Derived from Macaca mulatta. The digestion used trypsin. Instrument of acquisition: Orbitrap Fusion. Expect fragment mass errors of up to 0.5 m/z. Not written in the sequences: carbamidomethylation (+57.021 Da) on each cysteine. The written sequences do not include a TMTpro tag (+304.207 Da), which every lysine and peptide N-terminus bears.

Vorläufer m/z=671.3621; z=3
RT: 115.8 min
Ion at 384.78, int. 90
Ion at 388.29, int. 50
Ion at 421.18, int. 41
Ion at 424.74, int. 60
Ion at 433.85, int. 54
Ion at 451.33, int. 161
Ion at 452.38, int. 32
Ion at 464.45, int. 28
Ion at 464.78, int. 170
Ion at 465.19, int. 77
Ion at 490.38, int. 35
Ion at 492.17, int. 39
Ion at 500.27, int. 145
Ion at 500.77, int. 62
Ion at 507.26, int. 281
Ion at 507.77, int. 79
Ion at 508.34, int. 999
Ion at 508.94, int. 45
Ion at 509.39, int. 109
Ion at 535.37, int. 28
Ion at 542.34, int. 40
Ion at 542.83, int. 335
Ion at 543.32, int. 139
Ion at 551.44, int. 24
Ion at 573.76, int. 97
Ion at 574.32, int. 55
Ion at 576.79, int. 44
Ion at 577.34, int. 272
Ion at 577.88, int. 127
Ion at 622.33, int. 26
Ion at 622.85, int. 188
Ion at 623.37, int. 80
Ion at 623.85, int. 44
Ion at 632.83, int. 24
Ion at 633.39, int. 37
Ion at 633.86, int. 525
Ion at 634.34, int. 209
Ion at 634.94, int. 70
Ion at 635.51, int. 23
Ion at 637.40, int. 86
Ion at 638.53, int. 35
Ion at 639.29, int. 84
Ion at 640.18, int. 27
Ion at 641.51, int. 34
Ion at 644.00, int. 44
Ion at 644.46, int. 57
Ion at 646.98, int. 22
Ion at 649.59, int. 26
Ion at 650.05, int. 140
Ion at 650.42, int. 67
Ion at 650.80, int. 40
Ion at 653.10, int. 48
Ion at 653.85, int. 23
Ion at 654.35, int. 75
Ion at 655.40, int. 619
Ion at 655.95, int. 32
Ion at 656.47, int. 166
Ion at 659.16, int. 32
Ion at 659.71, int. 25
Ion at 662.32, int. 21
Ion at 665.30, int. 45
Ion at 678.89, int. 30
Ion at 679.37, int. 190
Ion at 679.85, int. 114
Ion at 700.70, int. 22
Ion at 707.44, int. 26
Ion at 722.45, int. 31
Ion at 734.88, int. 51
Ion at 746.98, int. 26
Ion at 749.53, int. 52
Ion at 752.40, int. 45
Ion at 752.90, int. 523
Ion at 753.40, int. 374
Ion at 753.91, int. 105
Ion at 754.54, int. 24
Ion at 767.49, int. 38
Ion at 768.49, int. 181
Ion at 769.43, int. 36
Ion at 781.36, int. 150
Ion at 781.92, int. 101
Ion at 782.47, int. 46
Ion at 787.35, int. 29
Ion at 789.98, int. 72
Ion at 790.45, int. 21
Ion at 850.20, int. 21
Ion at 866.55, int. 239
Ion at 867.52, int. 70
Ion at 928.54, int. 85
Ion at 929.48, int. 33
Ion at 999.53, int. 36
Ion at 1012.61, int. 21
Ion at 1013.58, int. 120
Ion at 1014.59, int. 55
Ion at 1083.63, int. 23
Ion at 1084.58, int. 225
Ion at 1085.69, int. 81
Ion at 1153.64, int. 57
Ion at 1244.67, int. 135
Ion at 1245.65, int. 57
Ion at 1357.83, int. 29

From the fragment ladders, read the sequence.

For precursor m/z 671.3621 and charge 3+: neutral mass 2011.064 Da.

y ladder from the C-terminus, baseline water + proton = 19.018:
y1 451.33: +432.31 = K(+304.21)
y2 508.34: +57.01 = G
y3 655.40: +147.06 = possibly F, or M(+15.99)
y4 768.49: +113.09 = L/I
y5 928.54: +160.05 = C(+57.02)
y6 999.53: +70.99 = A
Remaining mass between the last y ion and MH+: 1012.54 = residues left unassigned

b-ion ladder, read starting at the N-terminus, from a single proton (1.007):
b2 535.37: +534.36 = a gap that could be D + D, or E + T, or M + V, after taking off the terminal +304.21
b4 767.49: +232.12 = a gap that could be M + T
b5 866.55: +99.06 = V
b6 1013.58: +147.03 = F
b7 1084.58: +71.00 = A
b8 1244.67: +160.09 = C(+57.02)
b9 1357.83: +113.16 = L/I
From the final b ion to the whole peptide (MH+ minus water): 636.23 = residues left unassigned

Together the steps give <534.36><232.12>VFACL<147.06>GK, with each open stretch written as its mass. L is written for L/I.

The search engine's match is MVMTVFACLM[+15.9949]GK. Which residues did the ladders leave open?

[+304.2071]-MV accounts for the 534.36 gap (calc. 534.316).
MT accounts for the 232.12 gap (calc. 232.088).
M[+15.9949] accounts for the 147.06 gap (calc. 147.035).
Total: 2011.062 Da calculated, 2011.064 Da from the precursor.

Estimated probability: 99%
Fragment annotation:
m/z 384.78: y4^2
m/z 451.33: y1
m/z 452.38: y1 M+1
m/z 464.78: y5^2
m/z 490.38: y2-H2O
m/z 500.27: y6^2
m/z 507.26: b6^2 or a2
m/z 508.34: y2
m/z 535.37: b2
m/z 542.83: b7^2
m/z 573.76: y7^2
m/z 622.85: b8^2
m/z 637.40: y3-H2O
m/z 638.53: y3-H2O M+1
m/z 655.40: y3
m/z 679.37: b9^2
m/z 752.90: b10^2
m/z 767.49: b4
m/z 768.49: y4
m/z 769.43: y4 M+1
m/z 781.36: b11^2
m/z 866.55: b5
m/z 867.52: b5 M+1
m/z 928.54: y5
m/z 929.48: y5 M+1
m/z 999.53: y6
m/z 1013.58: b6
m/z 1014.59: b6 M+1
m/z 1084.58: b7
m/z 1085.69: b7 M+1
m/z 1244.67: b8
m/z 1357.83: b9